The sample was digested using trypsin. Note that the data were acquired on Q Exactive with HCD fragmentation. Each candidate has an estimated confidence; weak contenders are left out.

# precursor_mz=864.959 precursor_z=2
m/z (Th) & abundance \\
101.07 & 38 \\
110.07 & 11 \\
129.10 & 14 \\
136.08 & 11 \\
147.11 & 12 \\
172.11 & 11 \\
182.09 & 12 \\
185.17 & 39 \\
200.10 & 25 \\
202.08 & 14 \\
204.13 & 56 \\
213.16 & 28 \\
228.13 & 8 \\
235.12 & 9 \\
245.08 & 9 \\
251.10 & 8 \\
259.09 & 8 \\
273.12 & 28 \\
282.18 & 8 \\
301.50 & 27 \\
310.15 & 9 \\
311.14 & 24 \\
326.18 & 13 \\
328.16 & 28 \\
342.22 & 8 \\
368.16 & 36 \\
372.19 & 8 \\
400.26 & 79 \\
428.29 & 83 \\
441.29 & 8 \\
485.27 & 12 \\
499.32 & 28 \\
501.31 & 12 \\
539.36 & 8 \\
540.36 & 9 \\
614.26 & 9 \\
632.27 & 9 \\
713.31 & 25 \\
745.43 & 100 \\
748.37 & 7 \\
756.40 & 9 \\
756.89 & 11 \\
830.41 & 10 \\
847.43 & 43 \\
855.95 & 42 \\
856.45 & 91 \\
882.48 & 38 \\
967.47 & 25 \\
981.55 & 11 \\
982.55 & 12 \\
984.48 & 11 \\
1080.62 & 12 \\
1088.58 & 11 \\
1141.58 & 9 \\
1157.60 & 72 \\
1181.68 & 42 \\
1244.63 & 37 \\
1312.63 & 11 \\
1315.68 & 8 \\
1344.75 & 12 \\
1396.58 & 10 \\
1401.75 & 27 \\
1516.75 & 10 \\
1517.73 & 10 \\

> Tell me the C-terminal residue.
That is lysine (K).

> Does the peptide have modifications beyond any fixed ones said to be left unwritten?
No modifications to list.

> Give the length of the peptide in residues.
16 amino acid residues.

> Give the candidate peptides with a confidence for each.
QAQGYTVVHPFTPVGK (confidence 0.99)

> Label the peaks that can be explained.
745.43 → y7
856.45 → p-NH3²⁺
400.26 → y4
204.13 → y2
847.43 → b8
1181.68 → y11
855.95 → p-H2O²⁺
101.07 → a1
882.48 → y8
368.16 → b4-NH3
328.16 → b3
1401.75 → y13
967.47 → b9-NH3
200.10 → b2
311.14 → b3-NH3
129.10 → y1-H2O
1344.75 → y12
1080.62 → y10
147.11 → y1
182.09 → b2-H2O
982.55 → y9 isotope
501.31 → y5
172.11 → a2
110.07 → Imm-H
984.48 → b9
136.08 → Imm-Y
981.55 → y9
1312.63 → b12-NH3
756.89 → y14-NH3²⁺
830.41 → b8-NH3
756.40 → y14-H2O²⁺
310.15 → b3-H2O
632.27 → b6-NH3
235.12 → internal HP
748.37 → b7